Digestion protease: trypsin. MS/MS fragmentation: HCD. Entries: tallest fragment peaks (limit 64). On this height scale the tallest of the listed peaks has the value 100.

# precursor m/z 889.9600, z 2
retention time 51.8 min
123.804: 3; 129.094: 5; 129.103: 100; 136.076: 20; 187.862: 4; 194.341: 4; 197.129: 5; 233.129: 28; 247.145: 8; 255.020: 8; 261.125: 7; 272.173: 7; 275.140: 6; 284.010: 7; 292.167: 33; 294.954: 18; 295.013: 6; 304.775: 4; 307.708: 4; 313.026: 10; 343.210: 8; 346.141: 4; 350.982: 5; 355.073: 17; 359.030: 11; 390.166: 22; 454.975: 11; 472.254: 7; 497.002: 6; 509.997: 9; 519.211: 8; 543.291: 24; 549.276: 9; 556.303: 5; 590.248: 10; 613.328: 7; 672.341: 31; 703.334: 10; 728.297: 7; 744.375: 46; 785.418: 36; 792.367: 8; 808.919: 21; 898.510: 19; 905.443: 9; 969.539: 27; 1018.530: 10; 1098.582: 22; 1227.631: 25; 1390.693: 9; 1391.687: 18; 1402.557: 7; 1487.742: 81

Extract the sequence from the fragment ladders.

With a charge of 2+, the precursor at m/z 889.9600 amounts to 1777.905 Da as a neutral molecule.

y-ion series, C-terminus onward, starting at 19.018 (water plus a proton):
y2 272.173: +253.155 = a gap, perhaps P + R
y3 343.210: +71.037 = A
y4 472.254: +129.044 = E
y5 543.291: +71.037 = A
y6 672.341: +129.050 = a gap consistent with E
y7 785.418: +113.077 = L/I
y8 898.510: +113.092 = L/I
y9 969.539: +71.029 = A
y10 1098.582: +129.043 = E
y11 1227.631: +129.049 = E
y12 1390.693: +163.062 = Y
y13 1487.742: +97.049 = P
Gap from the last y ion to MH+: 291.17 = a gap, perhaps K + Y

From these steps alone: (291.17 Da)PYEEALL(129.050 Da)AEA(253.155 Da). Each L may be isoleucine.

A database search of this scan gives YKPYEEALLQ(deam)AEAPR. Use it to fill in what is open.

YK weighs 291.158, for the gap of 291.17.
Q(deam) weighs 129.043, for the gap of 129.050.
PR weighs 253.154, for the gap of 253.155.
Peptide mass: 1777.889 Da (calculated).

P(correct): 99%
Peak annotations: y2 = 272.173; y3 = 343.210; y4 = 472.254; y5 = 543.291; y6 = 672.341; y7 = 785.418; y8 = 898.510; y9 = 969.539; y10 = 1098.582; y11 = 1227.631; y12 = 1390.693; y13 = 1487.742; y13++ = 744.375; b2 = 292.167; b2-NH3 = 275.140; int(PY-CO) = 233.129; int(PY) = 261.125; int(PYE) = 390.166; int(PYEE) = 519.211; int(PYEEA) = 590.248; int(PYEEAL) = 703.334; imm(Y) = 136.076